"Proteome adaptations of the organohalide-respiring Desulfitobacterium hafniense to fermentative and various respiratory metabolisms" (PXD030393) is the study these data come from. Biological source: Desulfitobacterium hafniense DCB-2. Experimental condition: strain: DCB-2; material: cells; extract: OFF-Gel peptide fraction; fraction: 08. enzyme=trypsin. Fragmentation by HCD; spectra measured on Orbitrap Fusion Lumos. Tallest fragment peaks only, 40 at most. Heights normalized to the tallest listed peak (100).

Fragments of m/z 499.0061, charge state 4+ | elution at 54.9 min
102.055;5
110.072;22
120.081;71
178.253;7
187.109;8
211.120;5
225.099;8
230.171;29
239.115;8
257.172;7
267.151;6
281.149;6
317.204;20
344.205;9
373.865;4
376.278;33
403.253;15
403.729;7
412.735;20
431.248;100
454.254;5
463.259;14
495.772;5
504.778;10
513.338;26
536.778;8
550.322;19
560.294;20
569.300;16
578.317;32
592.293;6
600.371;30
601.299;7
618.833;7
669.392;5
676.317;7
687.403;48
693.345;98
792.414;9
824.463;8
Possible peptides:
1. (tmt)-SNFDVEM(ox)THSSHK(tmt) 0.99
Modified residues: a TMT 6/10/11-plex tag on the N-terminus, oxidation on M7 and a TMT 6/10/11-plex tag on K13
Molecular formula: C79[13C]8H135N21[15N]2O28S
Calculated mass: 1991.9777 Da
Error: +8.8 ppm
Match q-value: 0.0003
Protein match: Methyl-accepting chemotaxis sensory transducer (Dhaf_2177, B8FSK0)
Protein positions: 70-82
Species: Desulfitobacterium hafniense
Observed mass: 1991.995 Da
Termini: one end was not made by the enzyme
Order taken from the database: none
Fragment ions: 431.248 b2+; 693.345 b4+; 120.081 imm(F); 687.403 y4+; 376.278 y1+; 578.317 b3+; 600.371 y3+; 230.171 whole tag; 513.338 y2+; 110.072 imm(H); 412.735 y5++; 317.204 b1+; 550.322 a3+; 569.300 y8-CH4SO++; 403.253 a2+; 463.259 y6++; 504.778 y7-CH4SO++; 344.205 y4++; 792.414 b5+; 239.115 TH internal; 824.463 y5+; 536.778 y7++; 225.099 HS internal; 403.729 y5-H2O++; 601.299 y8++; 676.317 b4-NH3+; 257.172 y2++; 592.293 y8-H2O++; 102.055 imm(E); 669.392 y4-H2O+; 454.254 y6-H2O++; 211.120 TH-CO internal